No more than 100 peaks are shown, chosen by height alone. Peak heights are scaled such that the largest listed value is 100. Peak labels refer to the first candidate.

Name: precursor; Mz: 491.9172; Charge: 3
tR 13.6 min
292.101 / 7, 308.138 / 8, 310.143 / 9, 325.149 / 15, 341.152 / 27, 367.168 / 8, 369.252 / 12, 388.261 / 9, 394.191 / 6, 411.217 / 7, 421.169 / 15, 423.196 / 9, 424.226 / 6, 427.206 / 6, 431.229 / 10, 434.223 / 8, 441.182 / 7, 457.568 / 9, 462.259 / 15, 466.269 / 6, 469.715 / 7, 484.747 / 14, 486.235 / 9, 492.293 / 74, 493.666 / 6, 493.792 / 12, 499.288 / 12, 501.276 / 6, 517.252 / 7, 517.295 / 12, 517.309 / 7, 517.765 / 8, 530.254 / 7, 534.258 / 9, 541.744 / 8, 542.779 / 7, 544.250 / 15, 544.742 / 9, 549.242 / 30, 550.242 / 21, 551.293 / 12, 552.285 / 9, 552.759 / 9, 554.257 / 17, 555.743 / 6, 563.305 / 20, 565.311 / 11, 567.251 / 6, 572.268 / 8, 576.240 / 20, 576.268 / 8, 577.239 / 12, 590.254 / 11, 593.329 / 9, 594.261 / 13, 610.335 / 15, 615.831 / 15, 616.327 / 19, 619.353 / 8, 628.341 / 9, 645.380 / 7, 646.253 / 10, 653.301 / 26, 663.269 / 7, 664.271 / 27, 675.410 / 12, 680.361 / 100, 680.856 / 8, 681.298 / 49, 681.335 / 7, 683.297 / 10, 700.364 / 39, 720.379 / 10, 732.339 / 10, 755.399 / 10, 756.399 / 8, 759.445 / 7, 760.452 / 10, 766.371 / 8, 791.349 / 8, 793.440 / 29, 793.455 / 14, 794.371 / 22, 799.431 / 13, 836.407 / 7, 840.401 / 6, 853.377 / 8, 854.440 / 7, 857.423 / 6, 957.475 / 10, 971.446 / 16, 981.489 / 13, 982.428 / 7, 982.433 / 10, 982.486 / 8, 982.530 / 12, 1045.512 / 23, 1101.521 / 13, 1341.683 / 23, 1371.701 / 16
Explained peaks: b6++ at 341.152, y3 at 388.261, internal-YEQ at 421.169, internal-GDHI at 423.196, parent-NH3+++ at 486.235, y4-H2O at 499.288, y4 at 517.295, internal-IYEQ at 534.258, y9-H2O++ at 542.779, y10++ at 615.831, y10++ 13C at 616.327, a6 at 653.301, b6-NH3 at 664.271, y5 at 680.361, b6 at 681.298, y6 at 793.440, b7 at 794.371, y8 at 1045.512, y11-H2O at 1341.683
Candidates, best first:
1. NEKGDHIYEQIK (confidence 99%)
Modifications: none | Theoretical neutral mass: 1472.7260 Da | Error: +2.6 ppm | Cleavages seen: 6 of 11 | Precursor neutral mass: 1472.730 Da | Stretches of unproven order: N1-E2, K3-G4, D5-H6, Q10-K12

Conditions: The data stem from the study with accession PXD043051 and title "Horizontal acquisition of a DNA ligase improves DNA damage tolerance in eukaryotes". Sample source (organism): Adineta vaga. Conditions of this sample: material: whole animal soluble protein extract. For digestion, trypsin was used. MS instrument: timsTOF Pro.